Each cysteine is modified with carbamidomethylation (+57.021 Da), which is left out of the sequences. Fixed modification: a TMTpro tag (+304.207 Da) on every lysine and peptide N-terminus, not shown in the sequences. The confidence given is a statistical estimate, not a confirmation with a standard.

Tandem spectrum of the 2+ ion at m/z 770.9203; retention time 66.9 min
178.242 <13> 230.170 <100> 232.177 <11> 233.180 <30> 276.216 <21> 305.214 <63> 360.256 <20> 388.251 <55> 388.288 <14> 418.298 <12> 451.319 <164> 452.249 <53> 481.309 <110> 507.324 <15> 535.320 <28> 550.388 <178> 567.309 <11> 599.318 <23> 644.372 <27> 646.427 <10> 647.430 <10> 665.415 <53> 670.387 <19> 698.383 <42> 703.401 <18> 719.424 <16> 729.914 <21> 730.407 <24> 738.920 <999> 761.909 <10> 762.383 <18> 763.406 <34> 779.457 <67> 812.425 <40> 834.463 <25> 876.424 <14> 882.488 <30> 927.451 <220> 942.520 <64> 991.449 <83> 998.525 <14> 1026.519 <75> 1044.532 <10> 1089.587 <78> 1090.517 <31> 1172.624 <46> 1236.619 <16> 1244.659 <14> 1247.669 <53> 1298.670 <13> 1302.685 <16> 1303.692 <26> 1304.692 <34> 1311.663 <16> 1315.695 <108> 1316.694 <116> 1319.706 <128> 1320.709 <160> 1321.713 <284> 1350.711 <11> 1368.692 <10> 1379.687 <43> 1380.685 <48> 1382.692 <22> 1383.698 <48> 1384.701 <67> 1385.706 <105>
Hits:
* M[Oxidation]FYNDVK, firm, 99%
Elemental formula: C58[13C]14H111N11[15N]4O19S; Error: +0.5 ppm; Intensity explained: 53%; Bond coverage: 6 of 6; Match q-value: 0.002; Protein match: Structural maintenance of chromosomes flexible hinge domain-containing protein 1 (SMCHD1, A6NHR9); Organism: Homo sapiens; Cleavage: one end was not made by the enzyme
Assigned peaks: 305.214 cleaved tag; 451.319 y1; 452.249 b1; 535.320 b2-CH4SO; 550.388 y2; 599.318 b2; 665.415 y3; 698.383 b3-CH4SO; 738.920 precursor-CH4SO++; 761.909 precursor-H2O++; 762.383 b3; 779.457 y4; 812.425 b4-CH4SO; 876.424 b4; 927.451 b5-CH4SO; 942.520 y5; 991.449 b5; 1026.519 b6-CH4SO; 1089.587 y6; 1090.517 b6

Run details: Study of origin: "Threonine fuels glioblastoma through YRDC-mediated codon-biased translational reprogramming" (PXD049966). This sample is of Homo sapiens origin. Cell pellets lysed in NP-40 buffer with protease and phosphatase inhibitors; 50 µg protein trypsin-digested, TMTpro labelled, fractionated, and analysed on an Orbitrap Fusion Lumos with MS2 acquisition. Proteins were cut into peptides with trypsin. Fragmentation: HCD; instrument: Orbitrap Fusion Lumos.